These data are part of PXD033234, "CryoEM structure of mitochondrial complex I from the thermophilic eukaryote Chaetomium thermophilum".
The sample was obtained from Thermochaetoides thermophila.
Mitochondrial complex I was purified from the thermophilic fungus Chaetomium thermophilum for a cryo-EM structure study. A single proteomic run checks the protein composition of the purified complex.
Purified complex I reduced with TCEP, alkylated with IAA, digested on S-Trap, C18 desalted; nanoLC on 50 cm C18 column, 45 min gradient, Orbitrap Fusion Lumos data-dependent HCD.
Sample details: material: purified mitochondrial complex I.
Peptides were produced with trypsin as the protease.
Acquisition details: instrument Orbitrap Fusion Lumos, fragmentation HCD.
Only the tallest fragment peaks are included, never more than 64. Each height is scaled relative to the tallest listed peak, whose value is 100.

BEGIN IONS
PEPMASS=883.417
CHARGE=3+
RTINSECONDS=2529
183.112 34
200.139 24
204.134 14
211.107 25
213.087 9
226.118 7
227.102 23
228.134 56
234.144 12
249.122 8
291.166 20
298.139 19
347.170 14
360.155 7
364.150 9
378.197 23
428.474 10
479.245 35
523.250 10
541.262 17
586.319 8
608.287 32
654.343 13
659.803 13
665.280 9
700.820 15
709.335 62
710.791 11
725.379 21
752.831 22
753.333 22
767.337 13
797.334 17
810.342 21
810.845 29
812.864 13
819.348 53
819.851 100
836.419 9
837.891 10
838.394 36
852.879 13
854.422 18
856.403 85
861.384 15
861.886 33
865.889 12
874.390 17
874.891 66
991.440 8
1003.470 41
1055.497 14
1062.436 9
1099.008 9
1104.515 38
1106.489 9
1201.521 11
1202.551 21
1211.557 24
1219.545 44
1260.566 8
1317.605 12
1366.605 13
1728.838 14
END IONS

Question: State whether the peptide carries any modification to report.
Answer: None.

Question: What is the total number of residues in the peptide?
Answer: The peptide has 25 residues.

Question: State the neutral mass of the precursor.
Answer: Take the m/z, subtract 1.00728, multiply what remains by 3, and you get 2647.229 Da.

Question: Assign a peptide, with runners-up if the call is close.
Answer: INPEAKDIAEGGSFDTFFTETSSGK
Estimated confidence: 0.99

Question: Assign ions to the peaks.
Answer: y2 +GK = 204.134; y3 +S = 291.166; y4 +S = 378.197; y5 +T = 479.245; y6 +E = 608.287; y7 +T = 709.335; y8 +F = 856.403; y9 +F = 1003.470; y10 +T = 1104.515; y11 +D = 1219.545; y12 +F = 1366.605; b2 +IN = 228.134; y8-H2O = 838.394; y23-NH3++ = 1202.551; b2-NH3 = 211.107; a2 = 200.139; int. PE = 227.102; int. TF = 249.122; int. PEA = 298.139; int. FDT = 364.150; int. PEAKD = 541.262; int. PEAKDI = 654.343

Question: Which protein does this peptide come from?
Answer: Tubulin alpha chain (CTHT_0073290, G0SHT4, Chaetomium thermophilum), residues 37 to 61.

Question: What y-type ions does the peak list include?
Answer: y2, y3, y4, y5, y6, y7, y8, y9, y10, y11 and y12.

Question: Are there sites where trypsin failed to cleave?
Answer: missed=1; after K6.